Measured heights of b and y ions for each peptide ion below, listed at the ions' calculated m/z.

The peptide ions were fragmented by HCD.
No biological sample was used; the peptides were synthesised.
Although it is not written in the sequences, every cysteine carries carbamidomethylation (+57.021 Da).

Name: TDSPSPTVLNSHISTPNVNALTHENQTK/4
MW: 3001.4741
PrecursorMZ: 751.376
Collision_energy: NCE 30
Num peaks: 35
147.113 8 y1
217.082 75 b2
248.160 6 y2
304.114 24 b3
378.685 8 y6^2+
429.209 10 y7^2+
485.751 6 y8^2+
490.262 8 y4
521.270 6 y9^2+
578.291 10 y10^2+
619.305 12 y5
635.326 4 y17^3+
702.351 2 y19^3+
733.373 57 y13^2+
740.045 12 y20^3+
756.363 27 y6
773.068 12 y21^3+
783.897 10 y14^2+
806.751 12 y22^3+
827.413 33 y15^2+
839.102 100 y23^3+
857.411 39 y7
868.112 39 y24^3+
883.955 12 y16^2+
900.463 33 y25^3+
929.474 12 y26^3+
952.485 16 y17^2+
970.495 20 y8
996.001 10 y18^2+
1041.532 14 y9
1053.022 12 y19^2+
1109.564 14 y20^2+
1155.575 24 y10
1258.149 10 y23^2+
1465.739 6 y13

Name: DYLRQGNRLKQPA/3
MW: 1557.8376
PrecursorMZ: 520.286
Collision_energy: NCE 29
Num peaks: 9
187.108 100 y2
279.098 3 b2
315.166 2 y3
502.257 6 b8^2+
506.288 1 y9^2+
558.799 4 b9^2+
622.847 43 b10^2+
640.881 5 y11^2+
686.876 99 b11^2+

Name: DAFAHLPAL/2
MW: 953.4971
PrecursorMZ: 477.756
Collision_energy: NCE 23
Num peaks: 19
132.102 64 y1
187.071 34 b2
203.139 12 y2
300.192 21 y3
328.164 2 b6^2+
334.140 7 b3
376.690 14 b7^2+
384.724 27 y7^2+
405.177 1 b4
412.208 13 b8^2+
413.276 6 y4
420.242 4 y8^2+
542.236 13 b5
550.335 6 y5
621.372 22 y6
655.320 65 b6
752.373 10 b7
768.440 51 y7
823.410 100 b8

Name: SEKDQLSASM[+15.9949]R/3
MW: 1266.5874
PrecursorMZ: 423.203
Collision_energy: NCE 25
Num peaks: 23
175.119 3 y1
205.097 3 y3^2+
217.082 11 b2
240.615 5 y4^2+
284.131 9 y5^2+
294.635 9 b5^2+
322.154 3 y2
340.673 2 y6^2+
351.177 6 b6^2+
394.693 10 b7^2+
409.186 42 y3
430.211 1 b8^2+
460.204 5 b4
462.216 2 y8^2+
480.223 60 y4
526.264 21 y9^2+
567.255 100 y5
588.262 64 b5
590.785 5 y10^2+
680.340 5 y6
701.346 15 b6
788.378 2 b7
923.425 1 y8

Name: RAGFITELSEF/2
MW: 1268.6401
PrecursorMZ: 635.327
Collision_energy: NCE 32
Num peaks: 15
166.086 44 y1
295.129 5 y2
323.687 3 b6^2+
382.161 4 y3
388.208 3 b7^2+
432.235 7 b4
444.751 2 b8^2+
488.267 4 b9^2+
495.245 1 y4
545.319 27 b5
646.367 24 b6
775.410 100 b7
888.494 39 b8
975.526 34 b9
1104.568 27 b10

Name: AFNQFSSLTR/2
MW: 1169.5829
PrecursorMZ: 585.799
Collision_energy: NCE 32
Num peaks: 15
175.119 7 y1
219.113 41 b2
276.167 5 y2
333.156 16 b3
389.251 10 y3
419.725 3 y7^2+
461.214 9 b4
476.283 27 y4
476.746 3 y8^2+
563.315 89 y5
608.283 5 b5
710.383 100 y6
838.442 41 y7
952.485 71 y8
1099.553 2 y9